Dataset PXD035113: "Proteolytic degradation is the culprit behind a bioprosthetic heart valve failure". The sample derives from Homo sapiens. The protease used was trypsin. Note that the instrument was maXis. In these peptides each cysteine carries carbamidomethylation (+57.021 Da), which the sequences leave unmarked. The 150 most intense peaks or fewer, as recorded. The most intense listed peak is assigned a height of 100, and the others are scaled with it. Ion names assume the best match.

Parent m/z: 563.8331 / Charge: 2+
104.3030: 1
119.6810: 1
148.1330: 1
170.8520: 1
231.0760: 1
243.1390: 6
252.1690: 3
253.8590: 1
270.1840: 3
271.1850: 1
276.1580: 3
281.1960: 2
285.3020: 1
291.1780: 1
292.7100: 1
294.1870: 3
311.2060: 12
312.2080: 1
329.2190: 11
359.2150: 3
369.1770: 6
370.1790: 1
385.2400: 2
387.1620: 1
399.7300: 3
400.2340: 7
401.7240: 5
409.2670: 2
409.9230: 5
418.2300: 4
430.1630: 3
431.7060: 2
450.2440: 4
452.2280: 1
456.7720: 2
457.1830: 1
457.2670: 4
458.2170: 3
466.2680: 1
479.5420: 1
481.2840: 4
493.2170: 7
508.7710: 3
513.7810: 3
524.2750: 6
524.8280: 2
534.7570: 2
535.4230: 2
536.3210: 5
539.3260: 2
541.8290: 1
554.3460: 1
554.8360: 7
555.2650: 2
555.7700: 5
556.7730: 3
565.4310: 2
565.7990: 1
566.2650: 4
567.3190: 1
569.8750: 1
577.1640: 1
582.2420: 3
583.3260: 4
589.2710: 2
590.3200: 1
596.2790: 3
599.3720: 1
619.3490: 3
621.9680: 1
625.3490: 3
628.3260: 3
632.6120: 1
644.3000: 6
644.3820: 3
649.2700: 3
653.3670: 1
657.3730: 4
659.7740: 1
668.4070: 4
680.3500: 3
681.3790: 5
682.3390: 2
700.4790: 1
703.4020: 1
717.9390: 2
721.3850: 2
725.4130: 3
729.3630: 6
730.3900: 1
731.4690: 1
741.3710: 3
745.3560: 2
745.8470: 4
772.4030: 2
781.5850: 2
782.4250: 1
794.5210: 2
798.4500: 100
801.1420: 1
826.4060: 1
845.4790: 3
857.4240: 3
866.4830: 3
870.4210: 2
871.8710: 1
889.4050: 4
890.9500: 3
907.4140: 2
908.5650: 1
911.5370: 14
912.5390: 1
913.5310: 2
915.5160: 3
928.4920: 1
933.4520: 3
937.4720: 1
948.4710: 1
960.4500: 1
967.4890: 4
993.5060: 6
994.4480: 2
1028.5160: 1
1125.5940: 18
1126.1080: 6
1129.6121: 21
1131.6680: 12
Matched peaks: no assignments
Assignment: unidentified
Measured neutral mass: 1125.652 Da